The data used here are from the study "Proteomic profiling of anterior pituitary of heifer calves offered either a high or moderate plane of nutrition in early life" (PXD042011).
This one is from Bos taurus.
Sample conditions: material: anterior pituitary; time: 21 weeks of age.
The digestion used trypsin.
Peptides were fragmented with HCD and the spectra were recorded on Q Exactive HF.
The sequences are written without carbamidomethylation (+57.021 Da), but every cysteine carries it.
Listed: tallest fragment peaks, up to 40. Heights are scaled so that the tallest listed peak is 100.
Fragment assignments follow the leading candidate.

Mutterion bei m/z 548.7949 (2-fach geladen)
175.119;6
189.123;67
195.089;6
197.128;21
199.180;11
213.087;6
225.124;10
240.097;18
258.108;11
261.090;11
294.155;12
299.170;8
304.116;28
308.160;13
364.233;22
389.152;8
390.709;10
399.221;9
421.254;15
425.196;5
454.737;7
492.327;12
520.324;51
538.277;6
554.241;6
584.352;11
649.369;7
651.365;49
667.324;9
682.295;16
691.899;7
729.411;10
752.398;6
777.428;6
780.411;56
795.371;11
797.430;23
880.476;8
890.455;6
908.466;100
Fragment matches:
189.123: y2
195.089: int HG
199.180: a2
240.097: int EQ-H2O
258.108: int EQ
261.090: int ME
294.155: int HGV
299.170: y3-H2O
364.233: b3
389.152: int MEQ
390.709: b7++
421.254: b4
425.196: int HGVM
454.737: b8++
492.327: a5
520.324: b5
651.365: b6
780.411: b7
880.476: a8
890.455: b8-H2O
908.466: b8
Possible sequences:
1. LLHGVMEQLG	99%
Modifications: none | Monoisotopic mass: 1095.5747 Da | Mass error: +0.5 ppm | Share of listed intensity explained: 70% | Cleavages seen: 6 of 9 | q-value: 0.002 | Observed mass: 1095.575 Da | Cleavage: one end was not made by the enzyme | Order taken from the database: L1-H3, L9-G10